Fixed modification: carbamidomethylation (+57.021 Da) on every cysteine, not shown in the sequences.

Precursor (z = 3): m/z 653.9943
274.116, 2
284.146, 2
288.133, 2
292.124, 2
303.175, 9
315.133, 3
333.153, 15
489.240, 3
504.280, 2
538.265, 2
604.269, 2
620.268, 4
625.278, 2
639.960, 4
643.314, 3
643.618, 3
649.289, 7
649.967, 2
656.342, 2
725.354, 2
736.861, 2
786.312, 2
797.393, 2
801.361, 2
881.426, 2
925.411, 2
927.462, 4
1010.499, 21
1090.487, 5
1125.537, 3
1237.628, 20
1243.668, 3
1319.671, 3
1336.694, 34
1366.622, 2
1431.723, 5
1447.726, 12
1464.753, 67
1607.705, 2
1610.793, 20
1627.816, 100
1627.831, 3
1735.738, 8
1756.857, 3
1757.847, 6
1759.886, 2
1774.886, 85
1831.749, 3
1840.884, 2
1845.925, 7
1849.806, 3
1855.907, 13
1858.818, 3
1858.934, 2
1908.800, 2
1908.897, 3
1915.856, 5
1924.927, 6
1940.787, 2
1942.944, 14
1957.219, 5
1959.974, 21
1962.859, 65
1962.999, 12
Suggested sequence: none found
Precursor neutral mass: 1958.961 Da

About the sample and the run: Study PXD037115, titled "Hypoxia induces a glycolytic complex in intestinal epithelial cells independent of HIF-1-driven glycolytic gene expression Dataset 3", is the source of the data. Sample origin: Homo sapiens. The proteins were cleaved with trypsin. Instrument | Q Exactive. Multiply charged fragments may be listed at their singly charged m/z, since the data were charge-deconvoluted.